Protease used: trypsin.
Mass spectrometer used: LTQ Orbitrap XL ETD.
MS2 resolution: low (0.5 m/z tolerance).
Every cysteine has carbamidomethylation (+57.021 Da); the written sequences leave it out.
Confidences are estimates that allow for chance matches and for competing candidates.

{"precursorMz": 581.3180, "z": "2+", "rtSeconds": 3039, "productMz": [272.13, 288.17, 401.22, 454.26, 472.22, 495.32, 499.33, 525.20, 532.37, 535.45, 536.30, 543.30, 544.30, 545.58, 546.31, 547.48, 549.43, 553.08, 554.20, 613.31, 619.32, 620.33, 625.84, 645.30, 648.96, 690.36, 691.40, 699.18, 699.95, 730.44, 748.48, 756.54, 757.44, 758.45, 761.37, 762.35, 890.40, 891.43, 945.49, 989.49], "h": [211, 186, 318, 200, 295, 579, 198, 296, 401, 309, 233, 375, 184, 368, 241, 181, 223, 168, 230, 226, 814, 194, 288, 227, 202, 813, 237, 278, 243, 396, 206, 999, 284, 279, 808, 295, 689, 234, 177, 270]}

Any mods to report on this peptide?
No modification to report.

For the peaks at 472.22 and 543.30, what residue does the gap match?
Gap 71.08: alanine (A), residue mass 71.04.

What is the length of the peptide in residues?
Residue count: 11.

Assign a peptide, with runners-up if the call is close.
TAVEAASMILR 99%

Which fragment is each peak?
272.13 → b3
288.17 → y2
401.22 → y3 or b4
454.26 → b5-H2O
472.22 → b5
495.32 → y9++
525.20 → b6-H2O
532.37 → y4
543.30 → b6
619.32 → y5
620.33 → y5 iso1
690.36 → y6
691.40 → y6 iso1
761.37 → y7
762.35 → y7 iso1
890.40 → y8
891.43 → y8 iso1
989.49 → y9